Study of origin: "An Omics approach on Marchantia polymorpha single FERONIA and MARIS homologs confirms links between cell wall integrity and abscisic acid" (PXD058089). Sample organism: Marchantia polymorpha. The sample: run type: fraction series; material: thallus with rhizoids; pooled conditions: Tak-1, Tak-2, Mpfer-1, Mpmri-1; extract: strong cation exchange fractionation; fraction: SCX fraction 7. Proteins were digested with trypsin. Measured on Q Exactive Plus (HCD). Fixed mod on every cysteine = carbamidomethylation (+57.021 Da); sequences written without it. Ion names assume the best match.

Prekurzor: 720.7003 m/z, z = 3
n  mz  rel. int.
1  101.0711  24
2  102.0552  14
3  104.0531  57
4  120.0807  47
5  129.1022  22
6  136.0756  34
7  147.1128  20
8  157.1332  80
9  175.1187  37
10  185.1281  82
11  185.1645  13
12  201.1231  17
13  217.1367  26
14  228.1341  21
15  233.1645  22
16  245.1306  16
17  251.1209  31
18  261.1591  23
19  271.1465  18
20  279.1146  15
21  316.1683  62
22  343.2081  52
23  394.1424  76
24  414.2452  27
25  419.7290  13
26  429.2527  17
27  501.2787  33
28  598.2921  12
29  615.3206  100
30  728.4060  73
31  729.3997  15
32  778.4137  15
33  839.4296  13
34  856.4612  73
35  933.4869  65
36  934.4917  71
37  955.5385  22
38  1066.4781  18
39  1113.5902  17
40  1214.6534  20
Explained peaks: 615.32 = b6, 185.13 = b2, 157.13 = a2, 728.41 = y7, 856.46 = y8, 316.17 = b3, 104.05 = immonium M, 343.21 = y3, 175.12 = y1, 501.28 = y5, 414.25 = y4, 217.14 = int. IM-CO, 101.07 = immonium Q, 955.54 = y9, 228.13 = int. VQ, 1214.65 = y12, 201.12 = int. TV, 429.25 = b4, 1113.59 = y11, 245.13 = int. IM, 102.06 = immonium E, 419.73 = y8-H2O^2+, 839.43 = y8-NH3, 598.29 = y6-NH3
Possible peptides:
1. AIMIADAMETGTVQINSAPAR (0.99)
Modified residues: none
Elemental formula: C90H154N26O31S2
Error: +3.5 ppm
Explained intensity: 64%
Bond coverage: 13 of 20
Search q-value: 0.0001
Observed mass: 2159.079 Da
Order not fixed by the main ion series: A1-I2, A5-D6, A7-E9, G11-T12, I15-N16, P19-A20